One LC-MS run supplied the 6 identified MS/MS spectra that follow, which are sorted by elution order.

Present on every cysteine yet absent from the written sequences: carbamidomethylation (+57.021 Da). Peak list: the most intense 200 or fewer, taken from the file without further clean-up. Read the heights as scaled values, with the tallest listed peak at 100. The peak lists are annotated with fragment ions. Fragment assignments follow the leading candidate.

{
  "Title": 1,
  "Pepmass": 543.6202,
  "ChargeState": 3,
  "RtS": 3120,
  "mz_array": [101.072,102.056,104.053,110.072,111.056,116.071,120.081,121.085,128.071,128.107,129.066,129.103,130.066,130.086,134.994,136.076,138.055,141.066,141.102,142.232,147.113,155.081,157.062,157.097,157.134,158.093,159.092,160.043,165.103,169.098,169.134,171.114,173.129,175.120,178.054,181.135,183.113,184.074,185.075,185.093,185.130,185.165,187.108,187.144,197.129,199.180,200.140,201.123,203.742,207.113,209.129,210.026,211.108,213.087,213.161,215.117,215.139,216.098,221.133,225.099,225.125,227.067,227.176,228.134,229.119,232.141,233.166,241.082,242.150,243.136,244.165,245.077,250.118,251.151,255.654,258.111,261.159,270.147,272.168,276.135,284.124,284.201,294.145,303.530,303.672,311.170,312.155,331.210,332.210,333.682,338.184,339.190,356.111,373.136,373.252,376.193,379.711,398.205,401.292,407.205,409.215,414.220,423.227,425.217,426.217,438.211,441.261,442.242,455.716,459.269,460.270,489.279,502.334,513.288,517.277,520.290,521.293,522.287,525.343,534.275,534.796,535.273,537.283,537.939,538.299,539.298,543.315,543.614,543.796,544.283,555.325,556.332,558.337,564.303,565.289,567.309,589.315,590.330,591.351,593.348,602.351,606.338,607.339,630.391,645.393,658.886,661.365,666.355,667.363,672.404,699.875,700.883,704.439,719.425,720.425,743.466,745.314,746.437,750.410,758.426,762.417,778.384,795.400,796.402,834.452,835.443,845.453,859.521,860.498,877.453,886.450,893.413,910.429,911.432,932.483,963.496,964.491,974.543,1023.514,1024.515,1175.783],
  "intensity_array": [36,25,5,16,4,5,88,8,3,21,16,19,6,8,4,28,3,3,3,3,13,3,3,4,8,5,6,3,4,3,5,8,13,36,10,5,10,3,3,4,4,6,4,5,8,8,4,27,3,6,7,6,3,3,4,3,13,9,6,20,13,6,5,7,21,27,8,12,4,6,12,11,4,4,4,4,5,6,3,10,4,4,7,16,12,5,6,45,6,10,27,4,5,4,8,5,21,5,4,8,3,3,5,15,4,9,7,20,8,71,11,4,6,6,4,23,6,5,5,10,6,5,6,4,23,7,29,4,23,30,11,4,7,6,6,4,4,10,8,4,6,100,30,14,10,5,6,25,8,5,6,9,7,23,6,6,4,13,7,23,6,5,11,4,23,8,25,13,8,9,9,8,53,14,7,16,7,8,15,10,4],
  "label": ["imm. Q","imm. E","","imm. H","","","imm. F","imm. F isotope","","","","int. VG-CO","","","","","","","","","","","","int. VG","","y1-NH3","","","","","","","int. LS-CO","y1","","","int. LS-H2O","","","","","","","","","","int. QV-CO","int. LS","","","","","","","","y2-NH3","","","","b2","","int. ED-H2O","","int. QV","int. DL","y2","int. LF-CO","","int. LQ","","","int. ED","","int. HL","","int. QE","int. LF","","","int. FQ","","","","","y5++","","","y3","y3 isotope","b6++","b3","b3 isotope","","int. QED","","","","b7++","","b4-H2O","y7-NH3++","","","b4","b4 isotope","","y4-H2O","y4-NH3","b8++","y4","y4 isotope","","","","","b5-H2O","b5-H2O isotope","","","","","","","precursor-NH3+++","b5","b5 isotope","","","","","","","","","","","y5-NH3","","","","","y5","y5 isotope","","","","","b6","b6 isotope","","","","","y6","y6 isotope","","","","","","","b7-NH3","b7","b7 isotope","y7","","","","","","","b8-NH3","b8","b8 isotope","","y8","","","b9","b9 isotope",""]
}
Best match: SHLSLQEDLFQVGR
Est. probability: 0.99

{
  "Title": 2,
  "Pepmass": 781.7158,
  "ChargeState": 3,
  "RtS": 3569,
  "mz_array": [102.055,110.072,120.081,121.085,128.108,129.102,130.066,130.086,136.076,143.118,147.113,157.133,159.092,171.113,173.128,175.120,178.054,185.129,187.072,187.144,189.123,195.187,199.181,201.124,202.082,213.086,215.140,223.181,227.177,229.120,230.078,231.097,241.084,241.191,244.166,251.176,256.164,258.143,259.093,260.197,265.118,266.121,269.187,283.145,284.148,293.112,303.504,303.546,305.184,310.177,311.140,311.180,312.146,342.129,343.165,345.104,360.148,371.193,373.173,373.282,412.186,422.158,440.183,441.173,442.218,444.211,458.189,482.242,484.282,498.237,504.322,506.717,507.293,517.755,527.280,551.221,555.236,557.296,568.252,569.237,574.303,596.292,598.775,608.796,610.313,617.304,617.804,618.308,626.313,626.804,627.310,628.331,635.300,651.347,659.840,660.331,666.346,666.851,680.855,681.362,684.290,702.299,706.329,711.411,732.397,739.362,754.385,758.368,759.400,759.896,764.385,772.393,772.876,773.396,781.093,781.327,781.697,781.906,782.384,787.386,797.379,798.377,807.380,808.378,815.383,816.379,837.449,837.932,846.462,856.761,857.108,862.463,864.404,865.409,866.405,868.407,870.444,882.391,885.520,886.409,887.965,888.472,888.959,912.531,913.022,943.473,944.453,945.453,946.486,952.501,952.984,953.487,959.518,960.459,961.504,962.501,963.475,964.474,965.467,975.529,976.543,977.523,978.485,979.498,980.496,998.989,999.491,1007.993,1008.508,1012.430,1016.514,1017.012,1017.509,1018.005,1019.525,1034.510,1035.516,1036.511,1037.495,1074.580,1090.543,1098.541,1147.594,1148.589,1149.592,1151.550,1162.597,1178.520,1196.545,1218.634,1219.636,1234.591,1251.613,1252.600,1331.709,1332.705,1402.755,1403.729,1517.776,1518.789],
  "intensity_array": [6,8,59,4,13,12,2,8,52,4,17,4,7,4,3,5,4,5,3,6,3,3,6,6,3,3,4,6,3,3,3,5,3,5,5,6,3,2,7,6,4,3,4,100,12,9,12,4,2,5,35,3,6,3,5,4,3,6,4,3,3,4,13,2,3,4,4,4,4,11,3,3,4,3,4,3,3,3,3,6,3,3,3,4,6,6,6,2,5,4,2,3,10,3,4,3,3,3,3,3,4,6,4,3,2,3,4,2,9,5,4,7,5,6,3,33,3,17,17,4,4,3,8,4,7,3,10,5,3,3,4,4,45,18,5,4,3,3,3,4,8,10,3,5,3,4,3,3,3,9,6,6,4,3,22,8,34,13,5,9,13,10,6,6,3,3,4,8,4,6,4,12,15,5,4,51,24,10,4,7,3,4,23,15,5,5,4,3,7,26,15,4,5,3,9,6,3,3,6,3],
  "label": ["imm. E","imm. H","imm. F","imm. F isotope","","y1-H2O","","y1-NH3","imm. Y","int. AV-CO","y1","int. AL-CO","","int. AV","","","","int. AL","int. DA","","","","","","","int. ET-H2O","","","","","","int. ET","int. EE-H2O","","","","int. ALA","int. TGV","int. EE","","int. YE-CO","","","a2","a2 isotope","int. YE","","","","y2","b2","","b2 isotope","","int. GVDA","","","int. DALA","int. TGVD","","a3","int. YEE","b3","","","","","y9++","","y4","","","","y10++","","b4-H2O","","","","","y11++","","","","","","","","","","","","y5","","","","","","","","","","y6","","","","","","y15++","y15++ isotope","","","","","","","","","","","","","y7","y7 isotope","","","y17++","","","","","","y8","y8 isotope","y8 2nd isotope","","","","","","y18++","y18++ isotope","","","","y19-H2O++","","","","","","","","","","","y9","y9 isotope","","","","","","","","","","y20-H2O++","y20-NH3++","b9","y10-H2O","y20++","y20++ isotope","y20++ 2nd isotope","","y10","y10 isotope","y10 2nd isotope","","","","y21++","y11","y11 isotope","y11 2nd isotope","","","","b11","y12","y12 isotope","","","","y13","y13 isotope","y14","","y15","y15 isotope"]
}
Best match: FYEETGVDALAIAVGTAHGMYK
Est. probability: 0.99

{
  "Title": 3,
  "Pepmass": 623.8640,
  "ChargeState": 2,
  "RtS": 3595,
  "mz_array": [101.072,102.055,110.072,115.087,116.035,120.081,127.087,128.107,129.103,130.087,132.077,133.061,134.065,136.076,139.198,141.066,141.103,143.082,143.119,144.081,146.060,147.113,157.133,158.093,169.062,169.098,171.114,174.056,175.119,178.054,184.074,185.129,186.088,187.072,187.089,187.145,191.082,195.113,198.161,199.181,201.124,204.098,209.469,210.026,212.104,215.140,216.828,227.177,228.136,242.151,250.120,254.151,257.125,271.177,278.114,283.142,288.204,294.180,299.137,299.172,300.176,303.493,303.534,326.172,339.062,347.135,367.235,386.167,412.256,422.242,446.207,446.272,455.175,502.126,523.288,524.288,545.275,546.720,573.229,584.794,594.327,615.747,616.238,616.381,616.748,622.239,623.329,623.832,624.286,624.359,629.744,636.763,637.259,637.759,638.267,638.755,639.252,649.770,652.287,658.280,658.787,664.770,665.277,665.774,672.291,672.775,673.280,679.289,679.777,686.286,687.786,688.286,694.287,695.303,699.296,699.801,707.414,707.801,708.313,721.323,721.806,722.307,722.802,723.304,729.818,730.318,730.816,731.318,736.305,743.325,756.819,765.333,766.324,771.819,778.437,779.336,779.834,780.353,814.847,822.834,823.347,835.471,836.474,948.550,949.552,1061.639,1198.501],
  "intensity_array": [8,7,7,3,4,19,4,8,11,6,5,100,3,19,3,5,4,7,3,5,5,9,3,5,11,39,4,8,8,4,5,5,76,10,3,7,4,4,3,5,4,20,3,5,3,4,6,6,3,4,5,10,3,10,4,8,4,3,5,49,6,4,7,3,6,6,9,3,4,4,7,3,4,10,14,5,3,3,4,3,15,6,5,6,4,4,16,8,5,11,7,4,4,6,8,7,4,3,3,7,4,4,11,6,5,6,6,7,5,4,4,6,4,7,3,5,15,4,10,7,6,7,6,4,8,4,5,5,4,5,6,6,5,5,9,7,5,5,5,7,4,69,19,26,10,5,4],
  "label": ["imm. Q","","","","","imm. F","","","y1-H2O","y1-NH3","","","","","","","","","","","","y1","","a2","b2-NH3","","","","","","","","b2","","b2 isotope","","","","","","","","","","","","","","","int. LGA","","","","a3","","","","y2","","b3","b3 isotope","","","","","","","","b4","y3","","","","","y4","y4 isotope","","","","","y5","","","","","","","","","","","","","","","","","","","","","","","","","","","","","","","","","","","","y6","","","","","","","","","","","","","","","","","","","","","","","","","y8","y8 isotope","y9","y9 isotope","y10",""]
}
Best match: ANLLGALATQFK
Est. probability: 0.99

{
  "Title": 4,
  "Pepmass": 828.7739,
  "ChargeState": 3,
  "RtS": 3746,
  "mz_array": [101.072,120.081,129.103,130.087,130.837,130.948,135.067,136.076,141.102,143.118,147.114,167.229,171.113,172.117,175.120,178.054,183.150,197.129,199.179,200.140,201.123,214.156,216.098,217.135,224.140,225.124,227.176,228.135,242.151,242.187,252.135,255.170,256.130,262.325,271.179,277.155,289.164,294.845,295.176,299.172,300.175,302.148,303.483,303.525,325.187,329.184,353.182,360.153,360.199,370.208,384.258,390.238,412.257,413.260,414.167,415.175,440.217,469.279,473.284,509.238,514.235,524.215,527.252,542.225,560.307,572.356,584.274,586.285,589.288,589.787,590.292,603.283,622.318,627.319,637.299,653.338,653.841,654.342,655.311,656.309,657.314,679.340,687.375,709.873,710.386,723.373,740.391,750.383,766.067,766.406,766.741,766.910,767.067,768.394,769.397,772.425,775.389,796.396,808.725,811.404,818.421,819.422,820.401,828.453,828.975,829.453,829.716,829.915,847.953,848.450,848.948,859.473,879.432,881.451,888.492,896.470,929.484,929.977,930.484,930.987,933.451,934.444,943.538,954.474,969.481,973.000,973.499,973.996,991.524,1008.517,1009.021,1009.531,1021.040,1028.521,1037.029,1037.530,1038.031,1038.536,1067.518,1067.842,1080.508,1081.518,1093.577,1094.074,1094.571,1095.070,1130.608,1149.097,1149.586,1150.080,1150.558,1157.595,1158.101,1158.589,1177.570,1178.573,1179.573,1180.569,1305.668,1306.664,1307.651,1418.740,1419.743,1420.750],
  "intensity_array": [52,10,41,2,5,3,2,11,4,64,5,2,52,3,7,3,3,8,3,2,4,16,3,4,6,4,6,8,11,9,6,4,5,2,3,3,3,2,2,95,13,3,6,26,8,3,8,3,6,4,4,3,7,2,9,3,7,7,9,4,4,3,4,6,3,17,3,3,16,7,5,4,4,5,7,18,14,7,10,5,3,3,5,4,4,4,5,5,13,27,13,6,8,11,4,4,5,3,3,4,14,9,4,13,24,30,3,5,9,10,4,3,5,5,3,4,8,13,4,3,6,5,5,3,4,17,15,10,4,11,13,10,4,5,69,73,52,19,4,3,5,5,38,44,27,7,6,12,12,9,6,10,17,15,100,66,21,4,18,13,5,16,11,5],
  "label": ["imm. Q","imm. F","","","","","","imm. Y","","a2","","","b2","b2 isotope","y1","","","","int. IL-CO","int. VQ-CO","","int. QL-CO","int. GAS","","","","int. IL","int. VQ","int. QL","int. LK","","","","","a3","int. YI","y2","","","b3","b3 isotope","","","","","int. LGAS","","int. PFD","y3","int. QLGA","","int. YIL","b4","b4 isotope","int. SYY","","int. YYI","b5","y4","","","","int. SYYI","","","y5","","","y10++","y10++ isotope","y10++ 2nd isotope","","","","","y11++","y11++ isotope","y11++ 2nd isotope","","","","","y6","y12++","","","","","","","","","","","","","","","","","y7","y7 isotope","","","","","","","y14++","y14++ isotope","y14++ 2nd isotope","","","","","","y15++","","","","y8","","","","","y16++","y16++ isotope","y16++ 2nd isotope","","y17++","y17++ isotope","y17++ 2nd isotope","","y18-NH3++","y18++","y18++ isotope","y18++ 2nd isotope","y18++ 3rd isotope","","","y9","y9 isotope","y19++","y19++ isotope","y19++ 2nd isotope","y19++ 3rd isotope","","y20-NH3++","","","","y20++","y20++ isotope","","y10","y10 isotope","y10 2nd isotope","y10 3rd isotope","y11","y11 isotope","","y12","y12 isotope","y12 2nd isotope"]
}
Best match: AVQLGASYYILKPFDMDVLANR
Est. probability: 0.99

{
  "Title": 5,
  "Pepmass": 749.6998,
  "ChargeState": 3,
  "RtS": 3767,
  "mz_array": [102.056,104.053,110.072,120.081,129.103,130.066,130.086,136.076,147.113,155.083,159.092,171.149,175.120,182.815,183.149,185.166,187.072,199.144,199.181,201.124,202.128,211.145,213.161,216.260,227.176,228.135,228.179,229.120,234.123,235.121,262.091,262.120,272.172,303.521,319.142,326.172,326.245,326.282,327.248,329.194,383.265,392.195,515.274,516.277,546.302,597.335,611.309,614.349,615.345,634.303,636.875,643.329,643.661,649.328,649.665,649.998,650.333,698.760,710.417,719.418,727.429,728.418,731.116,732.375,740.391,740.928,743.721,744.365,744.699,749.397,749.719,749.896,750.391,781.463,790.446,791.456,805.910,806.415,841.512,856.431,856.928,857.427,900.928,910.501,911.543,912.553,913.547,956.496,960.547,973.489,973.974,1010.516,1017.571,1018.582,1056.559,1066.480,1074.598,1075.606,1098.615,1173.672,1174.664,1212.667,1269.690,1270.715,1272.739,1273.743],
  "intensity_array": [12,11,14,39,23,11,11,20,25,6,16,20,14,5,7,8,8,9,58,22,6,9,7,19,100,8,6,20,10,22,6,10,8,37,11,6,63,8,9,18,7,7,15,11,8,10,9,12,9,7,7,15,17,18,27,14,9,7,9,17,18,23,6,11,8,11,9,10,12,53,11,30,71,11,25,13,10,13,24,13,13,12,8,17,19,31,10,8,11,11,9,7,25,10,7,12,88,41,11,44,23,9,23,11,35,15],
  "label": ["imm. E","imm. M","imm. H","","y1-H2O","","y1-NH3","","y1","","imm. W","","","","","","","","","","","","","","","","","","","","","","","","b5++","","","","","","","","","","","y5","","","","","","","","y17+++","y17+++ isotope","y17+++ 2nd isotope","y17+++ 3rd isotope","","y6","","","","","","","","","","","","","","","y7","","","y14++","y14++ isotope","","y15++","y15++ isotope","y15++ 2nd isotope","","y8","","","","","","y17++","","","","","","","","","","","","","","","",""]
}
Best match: WDPHTPIEETMEALHDVVK
Est. probability: 0.90

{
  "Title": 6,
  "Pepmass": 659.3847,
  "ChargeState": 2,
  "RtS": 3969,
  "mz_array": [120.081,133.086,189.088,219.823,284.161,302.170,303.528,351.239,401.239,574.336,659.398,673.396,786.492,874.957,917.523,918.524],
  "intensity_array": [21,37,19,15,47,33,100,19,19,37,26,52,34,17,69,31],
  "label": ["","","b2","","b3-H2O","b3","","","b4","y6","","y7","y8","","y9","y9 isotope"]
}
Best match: STLVMLVSALAGR
Est. probability: 0.99

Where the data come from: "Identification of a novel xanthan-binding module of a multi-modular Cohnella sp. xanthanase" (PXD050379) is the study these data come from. The sample material stems from Cohnella sp. Culture supernatants in LDS buffer, short NuPAGE run, in-gel trypsin digestion; nanoLC C18 110 min gradient on Q Exactive HF-X, positive DDA HCD; MaxQuant LFQ. The proteins were cleaved with trypsin. Fragmentation was carried out by HCD.